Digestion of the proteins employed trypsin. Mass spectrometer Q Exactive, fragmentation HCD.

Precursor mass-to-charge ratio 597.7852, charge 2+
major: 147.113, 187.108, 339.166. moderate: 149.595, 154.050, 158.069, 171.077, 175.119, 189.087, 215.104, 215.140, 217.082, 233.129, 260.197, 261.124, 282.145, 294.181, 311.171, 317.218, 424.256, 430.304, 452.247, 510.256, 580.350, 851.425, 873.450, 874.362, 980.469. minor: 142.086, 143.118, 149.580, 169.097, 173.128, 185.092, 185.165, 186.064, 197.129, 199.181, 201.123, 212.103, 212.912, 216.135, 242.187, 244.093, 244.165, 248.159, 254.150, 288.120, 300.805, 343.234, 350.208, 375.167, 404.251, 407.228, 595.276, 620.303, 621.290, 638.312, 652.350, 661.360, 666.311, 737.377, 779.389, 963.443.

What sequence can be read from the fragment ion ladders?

The precursor appears at m/z 597.7852 with charge 2+; its neutral mass is 1193.556 Da.

The y ladder begins at 19.018 (water plus a proton) and is read from the C-terminus:
y1 147.113: +128.095 = K
y2 294.181: +147.068 = F
y4 510.256: +216.075 = a gap that could be D + T, or E + S
y5 638.312: +128.056 = Q
y6 737.377: +99.065 = V
y7 851.425: +114.048 = N
y8 980.469: +129.044 = E
Step from the final y ion to the whole peptide (MH+): 214.09 = a gap that could be D + V

That gives <gap 214.09>ENVQ<gap 216.075>FK; these steps do not settle the rest.

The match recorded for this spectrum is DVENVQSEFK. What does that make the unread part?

DV accounts for the 214.09 gap (calc. 214.095).
SE accounts for the 216.075 gap (calc. 216.075).
Total: 1193.556 Da calculated, 1193.556 Da from the precursor.

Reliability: 0.99
Peaks accounted for:
147.113	y1
187.108	a2
215.104	b2
294.181	y2
510.256	y4
620.303	y5-H2O
621.290	y5-NH3
638.312	y5
737.377	y6
851.425	y7
963.443	y8-NH3
980.469	y8